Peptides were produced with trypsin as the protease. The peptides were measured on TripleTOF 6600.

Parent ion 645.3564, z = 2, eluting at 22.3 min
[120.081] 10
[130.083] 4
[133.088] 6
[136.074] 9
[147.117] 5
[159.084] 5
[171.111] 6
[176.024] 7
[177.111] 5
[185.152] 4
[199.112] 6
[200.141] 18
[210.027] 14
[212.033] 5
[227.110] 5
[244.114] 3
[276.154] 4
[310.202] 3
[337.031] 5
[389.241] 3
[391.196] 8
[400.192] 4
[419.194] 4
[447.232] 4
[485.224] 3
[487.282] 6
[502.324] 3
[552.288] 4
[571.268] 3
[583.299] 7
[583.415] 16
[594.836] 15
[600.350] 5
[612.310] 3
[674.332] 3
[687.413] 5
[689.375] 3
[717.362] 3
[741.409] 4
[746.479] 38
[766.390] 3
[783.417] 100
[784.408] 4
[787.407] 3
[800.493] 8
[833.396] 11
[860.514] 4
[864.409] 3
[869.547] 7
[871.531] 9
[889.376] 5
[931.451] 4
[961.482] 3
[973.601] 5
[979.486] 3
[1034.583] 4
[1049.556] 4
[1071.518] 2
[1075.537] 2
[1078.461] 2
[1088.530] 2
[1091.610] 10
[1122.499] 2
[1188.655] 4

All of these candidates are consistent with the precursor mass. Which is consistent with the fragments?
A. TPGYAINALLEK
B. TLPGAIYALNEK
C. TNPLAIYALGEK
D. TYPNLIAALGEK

Option A, TPGYAINALLEK.

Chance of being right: 99%
Fragment assignments:
136.07	Imm-Y
171.11	a2+
276.15	y2+
389.24	y3+
391.20	a4+
419.19	b4+
502.32	y4+
594.84	y11++
687.41	y6+
717.36	b7+
800.49	y7+
871.53	y8+
1034.58	y9+
1091.61	y10+
1188.66	y11+